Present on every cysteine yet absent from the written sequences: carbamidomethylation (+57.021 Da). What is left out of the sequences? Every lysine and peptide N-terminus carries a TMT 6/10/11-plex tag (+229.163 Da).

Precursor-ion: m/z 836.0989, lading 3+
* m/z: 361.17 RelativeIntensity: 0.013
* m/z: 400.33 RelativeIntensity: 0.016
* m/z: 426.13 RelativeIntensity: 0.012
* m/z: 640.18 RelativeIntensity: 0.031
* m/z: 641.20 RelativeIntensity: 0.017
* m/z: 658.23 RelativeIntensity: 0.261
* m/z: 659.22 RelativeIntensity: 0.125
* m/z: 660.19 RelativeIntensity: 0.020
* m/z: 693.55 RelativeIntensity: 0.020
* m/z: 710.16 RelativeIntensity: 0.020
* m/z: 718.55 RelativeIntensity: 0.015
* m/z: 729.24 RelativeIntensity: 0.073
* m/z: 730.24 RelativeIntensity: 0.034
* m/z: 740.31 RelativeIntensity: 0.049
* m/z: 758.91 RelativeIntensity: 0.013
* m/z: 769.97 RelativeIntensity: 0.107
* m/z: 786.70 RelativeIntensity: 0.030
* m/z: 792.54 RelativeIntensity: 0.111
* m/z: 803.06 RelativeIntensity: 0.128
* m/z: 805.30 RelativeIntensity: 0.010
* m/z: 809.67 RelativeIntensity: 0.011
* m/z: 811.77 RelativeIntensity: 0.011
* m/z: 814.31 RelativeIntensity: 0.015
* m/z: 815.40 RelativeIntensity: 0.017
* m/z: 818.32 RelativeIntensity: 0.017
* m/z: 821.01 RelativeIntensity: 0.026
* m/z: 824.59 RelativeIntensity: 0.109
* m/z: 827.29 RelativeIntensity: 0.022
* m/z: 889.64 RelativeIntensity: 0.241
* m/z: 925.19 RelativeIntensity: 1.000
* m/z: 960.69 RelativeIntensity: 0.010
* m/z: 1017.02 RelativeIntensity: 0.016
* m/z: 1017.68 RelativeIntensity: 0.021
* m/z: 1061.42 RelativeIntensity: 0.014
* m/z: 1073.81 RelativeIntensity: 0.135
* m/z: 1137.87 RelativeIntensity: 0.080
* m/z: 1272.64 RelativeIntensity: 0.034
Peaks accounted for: b14++ 925.19, y6 658.23, b13++ 889.64, b17++ 1073.81, b18++ 1137.87, y7 729.24, y7 isotope 730.24
Proposed sequence: ACESFLLDNRNDLAPSLQTL
Probability: 0.90
Molecular formula: C105[13C]4H177N28[15N]O36S; Monoisotopic mass: 2505.2736 Da; Error: +0.5 ppm; Explained intensity: 63%; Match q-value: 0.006; Protein match: Acyl-coenzyme A thioesterase 11 (Acot11, Q8VHQ9); Position in protein: 575-594; Protein's organism: Mus musculus; Precursor neutral mass: 2505.275 Da

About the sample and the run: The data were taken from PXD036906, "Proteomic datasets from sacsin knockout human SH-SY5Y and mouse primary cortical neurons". This sample is of Mus musculus origin. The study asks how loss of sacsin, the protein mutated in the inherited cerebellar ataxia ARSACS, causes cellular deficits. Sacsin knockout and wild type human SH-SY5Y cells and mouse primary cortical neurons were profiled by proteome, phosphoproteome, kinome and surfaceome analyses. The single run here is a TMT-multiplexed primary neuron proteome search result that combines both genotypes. The protease here was trypsin. Precursor fragmentation: CID. Fragments were measured at unit resolution, so match them within 0.5 m/z.